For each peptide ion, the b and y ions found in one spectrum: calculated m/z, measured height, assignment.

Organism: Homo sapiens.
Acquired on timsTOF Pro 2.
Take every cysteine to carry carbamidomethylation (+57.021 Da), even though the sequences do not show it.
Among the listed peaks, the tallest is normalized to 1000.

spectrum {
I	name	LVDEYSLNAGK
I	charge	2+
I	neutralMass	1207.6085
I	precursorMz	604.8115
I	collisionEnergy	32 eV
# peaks
{213.16, 79} [b_2]
{275.17, 312} [y_3]
{328.19, 174} [b_3]
{389.21, 263} [y_4]
{457.23, 119} [b_4]
{502.30, 324} [y_5]
{589.33, 530} [y_6]
{620.29, 110} [b_5]
{707.32, 90} [b_6]
{752.39, 312} [y_7]
{881.44, 369} [y_8]
{996.46, 1000} [y_9]
{1005.49, 143} [b_9]
{1095.53, 108} [y_10]
}

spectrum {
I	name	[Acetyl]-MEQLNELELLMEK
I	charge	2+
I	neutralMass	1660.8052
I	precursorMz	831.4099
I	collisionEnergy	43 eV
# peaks
{276.16, 892} [y_2]
{431.16, 1000} [b_3]
{520.28, 572} [y_4]
{544.24, 548} [b_4]
{787.33, 410} [b_6]
{875.49, 681} [y_7]
{1004.53, 440} [y_8]
{1118.58, 259} [y_9]
}

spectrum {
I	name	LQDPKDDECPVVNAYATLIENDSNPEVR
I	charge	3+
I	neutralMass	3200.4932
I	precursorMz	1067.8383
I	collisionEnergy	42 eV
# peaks
{357.18, 876} [b_3]
{500.28, 635} [y_4]
{614.33, 818} [y_5]
{649.29, 724} [b_11++]
{698.82, 553} [b_12++]
{701.36, 488} [y_6]
{791.36, 400} [b_14++]
{816.38, 894} [y_7]
{872.90, 665} [b_15++]
{930.43, 624} [y_8]
{941.42, 518} [b_8]
{958.94, 1000} [b_17++]
{1015.48, 629} [b_18++]
{1059.47, 488} [y_9]
{1072.02, 553} [b_19++]
{1101.45, 312} [b_9]
{1136.54, 435} [b_20++]
{1172.55, 500} [y_10]
{1285.64, 271} [y_11]
{1297.57, 635} [b_11]
{1396.64, 347} [b_12]
{1457.72, 282} [y_13]
}

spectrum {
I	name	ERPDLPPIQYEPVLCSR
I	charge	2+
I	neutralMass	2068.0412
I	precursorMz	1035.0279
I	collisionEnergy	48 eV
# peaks
{498.23, 839} [b_4]
{611.31, 322} [b_5]
{731.39, 1000} [y_6]
{1023.49, 568} [y_8]
{1046.56, 687} [b_9]
{1151.55, 246} [y_9]
{1338.67, 76} [b_11]
{1458.74, 576} [y_12]
}